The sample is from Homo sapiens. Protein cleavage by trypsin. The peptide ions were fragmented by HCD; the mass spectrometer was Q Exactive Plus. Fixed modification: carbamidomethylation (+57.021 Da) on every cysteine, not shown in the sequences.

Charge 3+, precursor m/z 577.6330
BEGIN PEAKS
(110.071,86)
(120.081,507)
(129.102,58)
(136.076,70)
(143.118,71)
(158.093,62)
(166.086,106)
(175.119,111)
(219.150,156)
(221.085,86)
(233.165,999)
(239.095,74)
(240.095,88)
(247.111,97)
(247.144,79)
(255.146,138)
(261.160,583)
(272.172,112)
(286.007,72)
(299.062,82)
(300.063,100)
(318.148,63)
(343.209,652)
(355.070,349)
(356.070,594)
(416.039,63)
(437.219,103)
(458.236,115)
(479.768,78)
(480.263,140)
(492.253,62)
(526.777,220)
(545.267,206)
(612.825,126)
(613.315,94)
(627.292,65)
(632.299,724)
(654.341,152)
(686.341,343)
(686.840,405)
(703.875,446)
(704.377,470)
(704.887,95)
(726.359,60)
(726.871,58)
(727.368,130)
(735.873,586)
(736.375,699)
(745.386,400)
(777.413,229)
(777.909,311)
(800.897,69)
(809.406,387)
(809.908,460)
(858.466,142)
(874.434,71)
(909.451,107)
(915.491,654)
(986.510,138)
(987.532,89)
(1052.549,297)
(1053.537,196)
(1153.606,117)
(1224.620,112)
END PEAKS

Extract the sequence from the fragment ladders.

Precursor: m/z 577.6330; charge: 3+; neutral mass: 1729.877 Da.

The y ladder begins at 19.018 (water plus a proton) and is read from the C-terminus:
y1 175.119: +156.101 = R
y2 272.172: +97.053 = P
y3 343.209: +71.037 = A
y4 458.236: +115.027 = D
y5 545.267: +87.031 = S
y6 632.299: +87.032 = S
y7 745.386: +113.087 = L/I
y8 858.466: +113.080 = L/I
y9 915.491: +57.025 = G
y10 1052.549: +137.058 = H
y11 1153.606: +101.057 = T
Gap between the last y ion and the whole peptide (MH+): 577.28 = a gap, left open

Beginning at a proton (1.007), read the b ions from the N-terminus:
b2 261.160: +260.153 = possibly F + L/I
b? 986.510: +725.350 = a gap, left open

From b 261.160, y 1153.606 and the neutral mass: 317.13 = possibly M + W

The steps fix {260.153}{317.13}THGLLSSDAPR, where a mass stands for residues that they leave open. I and L are not distinguished.

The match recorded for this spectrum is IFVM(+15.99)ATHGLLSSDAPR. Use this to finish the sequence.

IF accounts for the 260.153 gap (calc. 260.152).
VM(+15.99)A accounts for the 317.13 gap (calc. 317.141).
Peptide mass: 1729.882 Da (calculated).

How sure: very high
What each peak is: a2 = 233.165, y6 = 632.299, y14(2+) isotope = 736.375, y9 = 915.491, y3 = 343.209, y14(2+) = 735.873, b2 = 261.160, imm. F = 120.081, y14-CH4SO(2+) isotope = 704.377, y15(2+) isotope = 809.908, y14-CH4SO(2+) = 703.875, y13(2+) isotope = 686.840, y7 = 745.386, y15(2+) = 809.406, y13(2+) = 686.341, y10 = 1052.549, y10(2+) = 526.777, y5 = 545.267, internal FV-CO = 219.150, y13-CH4SO(2+) = 654.341, y8 = 858.466, b9 = 986.510, y2-NH3 = 255.146, y7-H2O = 727.368, y12(2+) = 612.825, y11 = 1153.606, y4 = 458.236, y2 = 272.172, y1 = 175.119, b8(2+) = 437.219, internal VM(+15.99) = 247.111, imm. H = 110.071, internal FV = 247.144, y15-NH3(2+) = 800.897, internal VM(+15.99)A = 318.148, y1-NH3 = 158.093, y14-H2O(2+) = 726.871